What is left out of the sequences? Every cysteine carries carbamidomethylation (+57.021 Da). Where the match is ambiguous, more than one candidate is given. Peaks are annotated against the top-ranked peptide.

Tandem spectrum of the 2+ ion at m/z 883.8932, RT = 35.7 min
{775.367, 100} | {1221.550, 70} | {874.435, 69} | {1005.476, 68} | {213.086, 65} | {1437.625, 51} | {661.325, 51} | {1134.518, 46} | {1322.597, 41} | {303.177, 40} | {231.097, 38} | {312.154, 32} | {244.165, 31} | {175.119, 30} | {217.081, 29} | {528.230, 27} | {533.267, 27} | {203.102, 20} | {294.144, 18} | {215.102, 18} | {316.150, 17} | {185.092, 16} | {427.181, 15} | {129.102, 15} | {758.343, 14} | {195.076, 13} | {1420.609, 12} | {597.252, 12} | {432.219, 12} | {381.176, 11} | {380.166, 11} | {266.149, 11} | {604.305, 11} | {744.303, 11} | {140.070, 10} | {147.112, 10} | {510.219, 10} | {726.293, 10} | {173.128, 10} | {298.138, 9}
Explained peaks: 175.119 -> y1 | 303.177 -> y2 | 432.219 -> y3 | 533.267 -> y4 | 604.305 -> y5 | 661.325 -> y6 | 775.367 -> y7 | 874.435 -> y8 | 1005.476 -> y9 | 1134.518 -> y10 | 1221.550 -> y11 | 1322.597 -> y12 | 1437.625 -> y13 | 231.097 -> b2 | 758.343 -> y7-NH3 | 1420.609 -> y13-NH3 | 213.086 -> b2-H2O | 312.154 -> b3-H2O | 427.181 -> b4-H2O | 528.230 -> b5-H2O | 744.303 -> b7-H2O | 203.102 -> a2 | 215.102 -> int VD | 217.081 -> int DT | 298.138 -> int TVD-H2O | 316.150 -> int TVD
Top candidate: ETVDTSEMVNGATEQR 99%
Modifications: none
Precursor error: -4.0 ppm
Backbone bonds with an ion: 14 of 15
Protein match: Spectrin beta chain, non-erythrocytic 1 (SPTBN1, Q01082)
Position in protein: 2143-2158
Protein's organism: Homo sapiens
Neutral mass: 1765.772 Da
Residues whose order the peaks leave open: E1-T2

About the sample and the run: The biological source of the sample is Homo sapiens. The sample: clinical group: rheumatoid arthritis; material: CD4+ T cells; treatment: tocilizumab; time: 4 months; method: LC-MS/MS Q Exactive. The method of fragmentation was HCD.